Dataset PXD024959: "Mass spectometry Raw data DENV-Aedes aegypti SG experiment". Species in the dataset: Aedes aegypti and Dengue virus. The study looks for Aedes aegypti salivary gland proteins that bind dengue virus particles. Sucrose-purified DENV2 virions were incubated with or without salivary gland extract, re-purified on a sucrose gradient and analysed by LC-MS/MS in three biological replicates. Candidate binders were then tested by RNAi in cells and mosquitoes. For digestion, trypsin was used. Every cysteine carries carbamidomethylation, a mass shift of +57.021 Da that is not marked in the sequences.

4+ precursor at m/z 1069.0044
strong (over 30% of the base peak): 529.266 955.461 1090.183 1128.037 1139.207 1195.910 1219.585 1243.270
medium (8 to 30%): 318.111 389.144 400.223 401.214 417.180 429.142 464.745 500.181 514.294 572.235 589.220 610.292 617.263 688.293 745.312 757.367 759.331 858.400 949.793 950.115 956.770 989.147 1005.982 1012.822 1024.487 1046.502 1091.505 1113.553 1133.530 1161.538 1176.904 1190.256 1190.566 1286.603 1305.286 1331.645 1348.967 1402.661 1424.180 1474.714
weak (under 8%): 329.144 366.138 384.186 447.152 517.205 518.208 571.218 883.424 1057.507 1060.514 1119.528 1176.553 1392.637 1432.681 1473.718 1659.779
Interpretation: VEMGEAAGIFMTATPPGSRDPFPQSNAPIMDEEREIPER
Certainty: 99%
Chemical formula: C183H286N50O62S3
Error: -1.0 ppm
Order taken from the database: V1-E2, P15-D20, P21-F22, P23-A27, P28-D31, R34-E35, P37-R39
What each peak is: y19^2+ = 1128.04, y25^3+ = 955.46, y30^3+ = 1139.21, y32^3+ = 1195.91, y8^2+ = 529.27, y29^3+ = 1090.18, y33^3+ = 1219.59, y34^3+ = 1243.27, y26^3+ = 989.15, y28^3+ = 1046.50, internal EMG = 318.11, y27^3+ = 1012.82, y25-NH3^2+ = 1424.18, y4 = 514.29, y7^2+ = 464.75, y17^2+ = 1005.98, y6^2+ = 400.22, y36^3+ = 1305.29, b6 = 617.26, y3 = 401.21, b8 = 745.31, y37^3+ = 1348.97, y31^3+ = 1176.90, b9 = 858.40, b7 = 688.29, y12^2+ = 757.37, b4 = 417.18, y26-NH3^2+ = 1474.71, internal PPGSRD = 610.29, y3-NH3 = 384.19, y25^2+ = 1432.68, internal EMGE = 447.15, y19-NH3^2+ = 1119.53, y20-H2O^2+ = 1176.55, internal GEAA = 329.14